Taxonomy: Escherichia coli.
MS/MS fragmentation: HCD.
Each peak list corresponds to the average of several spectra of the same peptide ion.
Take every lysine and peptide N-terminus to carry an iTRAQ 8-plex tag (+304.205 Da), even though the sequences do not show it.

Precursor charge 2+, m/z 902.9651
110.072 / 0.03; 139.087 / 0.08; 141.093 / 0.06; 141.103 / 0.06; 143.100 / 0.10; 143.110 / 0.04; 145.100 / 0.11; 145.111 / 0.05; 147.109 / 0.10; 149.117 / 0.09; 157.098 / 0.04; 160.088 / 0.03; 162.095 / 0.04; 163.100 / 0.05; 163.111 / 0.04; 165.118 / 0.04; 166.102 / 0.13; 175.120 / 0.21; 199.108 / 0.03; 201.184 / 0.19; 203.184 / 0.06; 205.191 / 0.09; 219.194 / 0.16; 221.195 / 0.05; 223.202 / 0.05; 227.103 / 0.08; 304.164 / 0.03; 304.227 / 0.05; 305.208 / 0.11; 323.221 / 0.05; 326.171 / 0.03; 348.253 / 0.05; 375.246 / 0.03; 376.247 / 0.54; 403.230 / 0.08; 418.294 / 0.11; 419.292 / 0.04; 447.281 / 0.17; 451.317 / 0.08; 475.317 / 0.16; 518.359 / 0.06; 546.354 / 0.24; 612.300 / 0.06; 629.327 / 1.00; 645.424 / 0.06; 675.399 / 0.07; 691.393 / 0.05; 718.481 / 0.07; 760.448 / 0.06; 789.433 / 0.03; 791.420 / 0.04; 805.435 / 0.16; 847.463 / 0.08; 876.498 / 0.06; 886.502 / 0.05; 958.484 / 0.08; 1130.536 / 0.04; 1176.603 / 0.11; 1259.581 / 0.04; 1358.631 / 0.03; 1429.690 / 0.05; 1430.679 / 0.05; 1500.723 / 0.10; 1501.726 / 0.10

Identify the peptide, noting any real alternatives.
AAVEGDTLDPEVER [firm, 99%]

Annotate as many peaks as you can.
175.12 is y1; 304.16 is y2; 403.23 is y3; 629.33 is y5; 958.48 is y8; 1130.54 is y10; 1259.58 is y11; 1358.63 is y12; 1429.69 is y13; 376.25 is b1; 447.28 is b2; 546.35 is b3; 675.40 is b4; 847.46 is b6; 1176.60 is b9; 612.30 is y5-NH3; 348.25 is a1; 419.29 is a2; 518.36 is a3; 199.11 is int. PE-CO; 227.10 is int. PE; 326.17 is int. LDP; 305.21 is whole tag; 1430.68 is y13 isotope